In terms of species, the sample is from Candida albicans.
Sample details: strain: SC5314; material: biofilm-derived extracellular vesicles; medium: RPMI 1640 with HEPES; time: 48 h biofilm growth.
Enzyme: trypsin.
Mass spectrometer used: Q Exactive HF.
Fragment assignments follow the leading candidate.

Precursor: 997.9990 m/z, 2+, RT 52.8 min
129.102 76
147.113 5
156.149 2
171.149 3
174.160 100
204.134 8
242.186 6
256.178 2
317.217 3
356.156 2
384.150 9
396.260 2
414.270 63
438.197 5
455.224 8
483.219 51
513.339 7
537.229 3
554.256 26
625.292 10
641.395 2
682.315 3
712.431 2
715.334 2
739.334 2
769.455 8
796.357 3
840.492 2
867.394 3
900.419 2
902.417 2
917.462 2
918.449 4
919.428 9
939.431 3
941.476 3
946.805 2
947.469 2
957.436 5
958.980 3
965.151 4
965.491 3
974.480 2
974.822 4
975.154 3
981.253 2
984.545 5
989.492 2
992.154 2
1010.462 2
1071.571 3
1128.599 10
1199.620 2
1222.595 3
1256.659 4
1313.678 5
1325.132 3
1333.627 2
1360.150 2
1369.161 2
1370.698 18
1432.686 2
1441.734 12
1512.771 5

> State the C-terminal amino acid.
It is lysine (K).

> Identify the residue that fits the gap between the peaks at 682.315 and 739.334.
Between the peaks lies a gap of 57.019, matching glycine (G), for which the residue mass is 57.021.

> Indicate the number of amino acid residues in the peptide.
Length: 24 residues.

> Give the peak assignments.
129.102 = y1-H2O; 414.270 = y4; 483.219 = b5; 554.256 = b6; 1370.698 = y17; 1441.734 = y18; 1128.599 = y13; 625.292 = b7; 384.150 = b4; 455.224 = a5; 204.134 = y2; 769.455 = y8; 513.339 = y5; 147.113 = y1; 1512.771 = y19; 984.545 = y11; 1313.678 = y16; 1256.659 = y15; 537.229 = b6-NH3; 682.315 = b8; 317.217 = y3; 1071.571 = y12; 796.357 = b10; 867.394 = b11; 840.492 = y9; 356.156 = a4; 739.334 = b9; 712.431 = y7; 396.260 = y4-H2O; 641.395 = y6

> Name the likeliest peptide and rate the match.
[-17.0265]-QTGNVAAGGGAGSGSAGAQVPLGK
Confidence in the match: 0.99

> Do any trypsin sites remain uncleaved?
No.

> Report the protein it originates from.
Glycolipid 2-alpha-mannosyltransferase 1 (MNT1, Q00310), residues 50 to 73.

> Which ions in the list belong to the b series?
b4, b5, b6, b7, b8, b9, b10 and b11.